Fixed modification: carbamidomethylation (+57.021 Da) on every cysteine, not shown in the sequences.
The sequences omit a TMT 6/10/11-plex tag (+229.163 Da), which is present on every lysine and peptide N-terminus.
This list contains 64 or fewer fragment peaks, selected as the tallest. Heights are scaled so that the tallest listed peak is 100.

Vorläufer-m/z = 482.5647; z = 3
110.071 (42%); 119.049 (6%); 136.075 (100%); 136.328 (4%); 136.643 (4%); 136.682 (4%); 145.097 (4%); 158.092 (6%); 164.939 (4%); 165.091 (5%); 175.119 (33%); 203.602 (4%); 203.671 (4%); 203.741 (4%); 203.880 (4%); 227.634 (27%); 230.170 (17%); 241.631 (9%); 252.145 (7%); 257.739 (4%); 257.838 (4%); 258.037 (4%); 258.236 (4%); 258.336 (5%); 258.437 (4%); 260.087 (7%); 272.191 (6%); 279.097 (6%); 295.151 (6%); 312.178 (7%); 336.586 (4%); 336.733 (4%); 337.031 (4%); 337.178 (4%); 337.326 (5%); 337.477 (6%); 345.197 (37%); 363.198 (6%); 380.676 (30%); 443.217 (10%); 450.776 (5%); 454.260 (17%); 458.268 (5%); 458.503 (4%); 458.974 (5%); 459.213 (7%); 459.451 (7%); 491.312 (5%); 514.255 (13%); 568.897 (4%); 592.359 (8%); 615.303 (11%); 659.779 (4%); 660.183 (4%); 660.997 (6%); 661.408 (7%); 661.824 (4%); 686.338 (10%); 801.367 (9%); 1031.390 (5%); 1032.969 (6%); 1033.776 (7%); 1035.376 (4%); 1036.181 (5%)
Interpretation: DHYDATAMHR
Estimated confidence: almost certain, 99%
PTMs: only the fixed ones
Molecular formula: C58[13C]4H93N18[15N]O19S
Calculated monoisotopic mass: 1444.6720 Da
Error: +0.2 ppm
Share of listed intensity explained: 59%
Bond coverage: 9 of 9
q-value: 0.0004
Taxon: Mus musculus
Observed mass: 1444.672 Da
Annotation: 175.119 y1, 312.178 y2, 443.217 y3, 514.255 y4, 615.303 y5, 686.338 y6, 801.367 y7, 345.197 b1, 241.631 b2^2, 380.676 b4^2, 158.092 y1-NH3, 295.151 y2-NH3, 454.260 a2, 279.097 internal YD, 110.071 immonium H, 136.075 immonium Y, 230.170 cleaved tag

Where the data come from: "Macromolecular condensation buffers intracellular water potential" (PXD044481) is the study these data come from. The sample was prepared from Mus musculus. The sample: material: primary lung fibroblasts; tmt channels: control, hypoosmotic, hyperosmotic, low temperature, high temperature (duplicates) mixed in one run. Protease: trypsin. Precursors were fragmented using HCD; instrument: Q Exactive.